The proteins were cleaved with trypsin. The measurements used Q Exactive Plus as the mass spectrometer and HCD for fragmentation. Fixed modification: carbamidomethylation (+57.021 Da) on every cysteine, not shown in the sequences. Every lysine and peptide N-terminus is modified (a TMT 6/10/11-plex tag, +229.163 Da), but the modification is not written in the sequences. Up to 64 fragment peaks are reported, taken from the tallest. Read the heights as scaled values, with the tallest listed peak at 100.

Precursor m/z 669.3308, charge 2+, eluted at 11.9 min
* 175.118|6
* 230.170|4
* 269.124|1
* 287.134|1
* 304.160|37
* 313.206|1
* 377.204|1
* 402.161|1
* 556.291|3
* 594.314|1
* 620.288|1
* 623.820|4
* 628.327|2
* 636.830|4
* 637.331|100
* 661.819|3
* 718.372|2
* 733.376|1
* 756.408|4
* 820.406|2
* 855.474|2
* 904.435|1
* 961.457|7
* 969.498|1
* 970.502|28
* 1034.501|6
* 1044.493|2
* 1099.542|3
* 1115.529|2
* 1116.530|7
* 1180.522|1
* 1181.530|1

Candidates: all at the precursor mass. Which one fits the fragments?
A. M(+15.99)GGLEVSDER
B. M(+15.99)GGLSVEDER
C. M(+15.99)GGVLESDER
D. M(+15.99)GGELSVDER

Answer: D, M(+15.99)GGELSVDER. How many b and y ions match? 7 for A, 6 for B, 6 for C and 10 for D.

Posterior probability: 99%
Fragment ions:
175.118 y(1)
230.170 cleaved tag
287.134 y(2)-17
304.160 y(2)
377.204 b(1)
402.161 y(3)-17
556.291 b(4)-64
620.288 b(4)
637.331 prec-64(2+)
718.372 y(6)
733.376 b(5)
756.408 b(6)-64
820.406 b(6)
855.474 b(7)-64
904.435 y(8)
961.457 y(9)
970.502 b(8)-64
1034.501 b(8)
1099.542 b(9)-64